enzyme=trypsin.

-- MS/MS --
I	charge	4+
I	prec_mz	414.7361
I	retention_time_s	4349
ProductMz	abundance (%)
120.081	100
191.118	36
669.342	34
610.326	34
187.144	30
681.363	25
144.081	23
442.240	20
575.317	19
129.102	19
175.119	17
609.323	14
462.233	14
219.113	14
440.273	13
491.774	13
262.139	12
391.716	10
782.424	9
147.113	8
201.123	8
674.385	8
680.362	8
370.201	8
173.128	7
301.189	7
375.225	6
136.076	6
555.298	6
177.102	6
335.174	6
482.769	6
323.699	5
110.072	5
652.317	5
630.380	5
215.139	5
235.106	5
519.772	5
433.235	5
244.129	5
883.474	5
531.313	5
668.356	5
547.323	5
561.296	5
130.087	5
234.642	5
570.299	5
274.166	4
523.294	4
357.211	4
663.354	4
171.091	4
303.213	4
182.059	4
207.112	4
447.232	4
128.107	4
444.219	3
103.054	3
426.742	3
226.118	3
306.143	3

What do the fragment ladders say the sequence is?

Converting the precursor at m/z 414.7361 (4+) to neutral mass gives 1654.915 Da.

For the y series, read from the C-terminus and start from water plus a proton (19.018):
y1 175.119: +156.101 = R
y2 303.213: +128.094 = K
y3 440.273: +137.060 = H
y4 555.298: +115.025 = D
y5 669.342: +114.044 = N
y6 782.424: +113.082 = L/I
y7 883.474: +101.050 = T
Interval from the last y ion to the full peptide (MH+): 772.45 = a gap (residues unknown)

The b-ion series, read from the N-terminus, with a start of 1.007 (one proton):
b2 219.113: +218.106 = perhaps A + F (order unknown)
b4 462.233: +243.120 = perhaps D + K, or G + W, or R + S (order unknown)
b5 575.317: +113.084 = L/I
b6 674.385: +99.068 = V

Across the two ladders, b 674.385 to the complement of y 883.474: 99.07 = V

Reading, N- to C-terminus: (218.106 Da)(243.120 Da)LVVTLNDHKR (unresolved stretches are given as masses). I and L are not distinguished.

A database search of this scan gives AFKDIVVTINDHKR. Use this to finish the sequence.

218.106 Da is AF, whose residues add up to 218.106.
243.120 Da is KD, whose residues add up to 243.122.
Whole peptide: calculated 1654.915 Da, measured 1654.915.

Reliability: confident
Peak assignments: y1 = 175.12, y2 = 303.21, y3 = 440.27, y4 = 555.30, y5 = 669.34, y5^2+ = 335.17, y6 = 782.42, y6^2+ = 391.72, y7 = 883.47, y7^2+ = 442.24, y8^2+ = 491.77, b2 = 219.11, b4 = 462.23, b5 = 575.32, b6 = 674.39, y5-NH3 = 652.32, y7-H2O^2+ = 433.24, y8-H2O^2+ = 482.77, b4-H2O = 444.22, b12-H2O^2+ = 668.36, a2 = 191.12, a5 = 547.32, internal VT-CO = 173.13, internal TI-CO = 187.14, internal VT = 201.12, internal TI = 215.14, internal KD = 244.13, internal KDI = 357.21, H immonium = 110.07, F immonium = 120.08